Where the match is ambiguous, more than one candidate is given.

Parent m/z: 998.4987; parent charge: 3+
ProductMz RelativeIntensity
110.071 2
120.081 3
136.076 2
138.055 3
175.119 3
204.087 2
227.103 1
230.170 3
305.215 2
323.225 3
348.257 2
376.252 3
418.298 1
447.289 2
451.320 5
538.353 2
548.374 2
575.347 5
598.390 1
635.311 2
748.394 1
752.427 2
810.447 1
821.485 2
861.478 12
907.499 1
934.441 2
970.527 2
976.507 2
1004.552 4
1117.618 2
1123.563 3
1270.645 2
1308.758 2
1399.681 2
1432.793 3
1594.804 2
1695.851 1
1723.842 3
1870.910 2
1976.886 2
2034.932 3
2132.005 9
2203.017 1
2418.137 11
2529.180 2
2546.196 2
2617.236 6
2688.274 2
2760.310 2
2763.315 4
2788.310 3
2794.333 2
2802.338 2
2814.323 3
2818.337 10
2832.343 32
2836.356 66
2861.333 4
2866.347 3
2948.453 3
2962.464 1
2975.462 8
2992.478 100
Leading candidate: [+304.2071]-AAQPSVTASPQTEEFFDLIASSQSR plus a sodium ion in place of a proton (+21.982 Da), site not determined (prob. 90%)
From protein: G-protein-signaling modulator 1 (Gpsm1, Q9R080) | Location: 535-559 | Organism: Rattus norvegicus
Peak labels: {"120.08": "Imm-F", "175.12": "y1", "305.22": "cleaved tag", "348.26": "a1", "376.25": "b1", "447.29": "b2", "575.35": "b3", "635.31": "y6", "748.39": "y7", "861.48": "y8", "976.51": "y9", "1117.62": "b9", "1270.65": "y11", "1399.68": "y12", "1594.80": "b13", "1695.85": "a14", "1723.84": "b14", "1870.91": "b15", "2034.93": "y18", "2529.18": "y23-H2O", "2802.34": "b24-NH3"}

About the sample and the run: Biological source: Rattus norvegicus. Sample conditions: material: hippocampus; time: young adult (8 weeks old at start); tmt mix: ethanol gavage and water gavage rats; fraction: 22. Proteins were digested with trypsin. Instrument = Q Exactive HF.